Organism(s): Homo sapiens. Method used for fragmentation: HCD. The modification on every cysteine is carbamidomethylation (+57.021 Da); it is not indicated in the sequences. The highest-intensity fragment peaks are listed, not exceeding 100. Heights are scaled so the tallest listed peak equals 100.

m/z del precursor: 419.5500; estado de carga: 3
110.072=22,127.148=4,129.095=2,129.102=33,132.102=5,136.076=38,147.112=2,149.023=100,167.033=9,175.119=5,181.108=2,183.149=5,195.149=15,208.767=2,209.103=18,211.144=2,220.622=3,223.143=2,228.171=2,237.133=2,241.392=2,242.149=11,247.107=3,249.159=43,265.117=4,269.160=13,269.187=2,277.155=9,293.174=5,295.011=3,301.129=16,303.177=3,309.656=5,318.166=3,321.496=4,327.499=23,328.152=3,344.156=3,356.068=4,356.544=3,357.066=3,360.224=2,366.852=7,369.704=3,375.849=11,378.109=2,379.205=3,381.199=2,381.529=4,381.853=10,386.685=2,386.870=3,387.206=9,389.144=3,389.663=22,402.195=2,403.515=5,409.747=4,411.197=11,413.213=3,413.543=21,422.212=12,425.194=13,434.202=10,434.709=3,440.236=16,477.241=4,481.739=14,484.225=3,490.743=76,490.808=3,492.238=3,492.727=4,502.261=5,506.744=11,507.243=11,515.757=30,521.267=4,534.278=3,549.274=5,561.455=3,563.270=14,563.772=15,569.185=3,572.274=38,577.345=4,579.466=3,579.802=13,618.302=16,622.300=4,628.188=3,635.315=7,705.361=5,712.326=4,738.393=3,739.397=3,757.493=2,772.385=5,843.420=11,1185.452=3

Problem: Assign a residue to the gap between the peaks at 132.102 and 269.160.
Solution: A gap of 137.058 fits histidine (H), residue mass 137.059.

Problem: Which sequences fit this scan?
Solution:
#1 LYHAHTHQHL - 90%

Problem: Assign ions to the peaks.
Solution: 110.072 imm H | 132.102 y1 | 136.076 imm Y | 249.159 a2 | 269.160 y2 | 277.155 b2 | 309.656 y5-NH3++ | 318.166 y5++ | 327.499 y8+++ | 379.205 y3-H2O | 381.853 y9+++ | 413.213 y7-H2O++ | 413.543 parent-H2O+++ | 422.212 y7++ | 481.739 y8-H2O++ | 490.743 y8++ | 534.278 y4 | 563.270 b9++ | 563.772 b9++ isotope | 572.274 y9++ | 618.302 y5-NH3 | 772.385 y6 | 843.420 y7